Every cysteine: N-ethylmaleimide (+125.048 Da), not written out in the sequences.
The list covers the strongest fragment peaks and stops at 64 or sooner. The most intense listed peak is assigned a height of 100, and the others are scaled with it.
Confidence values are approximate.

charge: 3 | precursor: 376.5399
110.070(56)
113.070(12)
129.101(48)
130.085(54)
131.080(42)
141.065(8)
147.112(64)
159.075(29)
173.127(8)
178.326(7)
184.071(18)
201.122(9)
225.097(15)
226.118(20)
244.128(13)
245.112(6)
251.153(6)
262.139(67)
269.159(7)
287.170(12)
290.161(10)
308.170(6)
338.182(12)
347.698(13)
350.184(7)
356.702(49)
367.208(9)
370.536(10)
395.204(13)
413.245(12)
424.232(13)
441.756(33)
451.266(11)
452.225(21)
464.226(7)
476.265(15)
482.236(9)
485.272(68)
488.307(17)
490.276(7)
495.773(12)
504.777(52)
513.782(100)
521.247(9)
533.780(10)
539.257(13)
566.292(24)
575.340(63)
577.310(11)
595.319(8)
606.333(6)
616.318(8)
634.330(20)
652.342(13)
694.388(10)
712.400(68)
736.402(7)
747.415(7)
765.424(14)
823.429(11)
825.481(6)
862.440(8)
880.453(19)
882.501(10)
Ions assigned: [(147.112, "y1"), (262.139, "y2"), (488.307, "y4"), (575.340, "y5"), (712.400, "y6"), (356.702, "y6++"), (825.481, "y7"), (413.245, "y7++"), (882.501, "y8"), (441.756, "y8++"), (485.272, "y9++"), (513.782, "y10++"), (159.075, "b2"), (129.101, "y1-H2O"), (130.085, "y1-NH3"), (244.128, "y2-H2O"), (245.112, "y2-NH3"), (694.388, "y6-H2O"), (347.698, "y6-H2O++"), (476.265, "y9-H2O++"), (504.777, "y10-H2O++"), (141.065, "b2-H2O"), (131.080, "a2"), (370.536, "precursor-H2O+++"), (173.127, "internal-SI-CO"), (201.122, "internal-SI"), (225.097, "internal-HS"), (308.170, "internal-GLH"), (338.182, "internal-LHS"), (395.204, "internal-SGLH"), (451.266, "internal-LHSI"), (110.070, "immonium H")]
Call: TGSGLHSILDK
Match probability: 99%
Chemical formula: C48H82N14O17
Explained intensity: 73%
Bond coverage: 9 of 10
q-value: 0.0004
Order taken from the database: none

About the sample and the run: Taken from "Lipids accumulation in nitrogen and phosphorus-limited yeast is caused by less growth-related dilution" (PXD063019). Species in the dataset: Yarrowia lipolytica and Rhodotorula toruloides. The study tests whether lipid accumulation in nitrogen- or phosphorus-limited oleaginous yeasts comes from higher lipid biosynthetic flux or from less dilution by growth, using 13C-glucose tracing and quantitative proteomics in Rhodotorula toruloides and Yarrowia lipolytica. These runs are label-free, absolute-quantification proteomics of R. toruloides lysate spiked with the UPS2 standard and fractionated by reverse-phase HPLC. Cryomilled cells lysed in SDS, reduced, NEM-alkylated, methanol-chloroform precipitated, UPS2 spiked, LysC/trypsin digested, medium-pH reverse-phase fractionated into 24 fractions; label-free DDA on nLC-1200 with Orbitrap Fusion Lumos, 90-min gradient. Conditions of this sample: strain: IFO0880; material: cells; method: label-free data-dependent acquisition, Orbitrap Fusion Lumos. The peptides result from digestion with trypsin. Fragmentation mode: HCD.